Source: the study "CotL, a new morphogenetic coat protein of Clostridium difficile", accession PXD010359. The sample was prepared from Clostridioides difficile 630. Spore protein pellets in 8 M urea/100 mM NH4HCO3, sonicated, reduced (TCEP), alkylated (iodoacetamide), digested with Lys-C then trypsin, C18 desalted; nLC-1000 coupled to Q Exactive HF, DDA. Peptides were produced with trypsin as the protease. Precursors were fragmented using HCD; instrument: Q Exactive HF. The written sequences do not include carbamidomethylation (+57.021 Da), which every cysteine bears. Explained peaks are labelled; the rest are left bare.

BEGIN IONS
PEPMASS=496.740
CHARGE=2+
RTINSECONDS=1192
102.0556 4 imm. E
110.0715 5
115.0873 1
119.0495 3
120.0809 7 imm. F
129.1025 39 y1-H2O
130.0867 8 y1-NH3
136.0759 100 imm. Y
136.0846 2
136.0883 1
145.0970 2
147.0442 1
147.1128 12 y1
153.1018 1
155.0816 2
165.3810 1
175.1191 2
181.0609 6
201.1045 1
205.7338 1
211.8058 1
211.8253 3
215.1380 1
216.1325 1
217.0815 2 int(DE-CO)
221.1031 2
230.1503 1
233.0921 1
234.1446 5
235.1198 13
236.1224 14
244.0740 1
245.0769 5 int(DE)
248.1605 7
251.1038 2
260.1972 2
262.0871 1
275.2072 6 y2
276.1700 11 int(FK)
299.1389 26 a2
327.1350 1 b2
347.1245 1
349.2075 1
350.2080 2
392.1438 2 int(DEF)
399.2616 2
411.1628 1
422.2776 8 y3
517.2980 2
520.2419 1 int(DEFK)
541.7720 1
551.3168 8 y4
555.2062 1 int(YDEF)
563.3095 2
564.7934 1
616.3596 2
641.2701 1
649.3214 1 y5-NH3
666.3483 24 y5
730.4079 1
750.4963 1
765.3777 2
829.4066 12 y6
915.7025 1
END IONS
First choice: YYDEFKK
Probability: 0.99
Also possible: none
Mods: none | Formula: C48H65N9O14 | Calculated mass: 991.4651 Da | Share of listed intensity explained: 71% | From protein: Peroxiredoxin (cotE, Q18BV5) | Neutral mass: 991.465 Da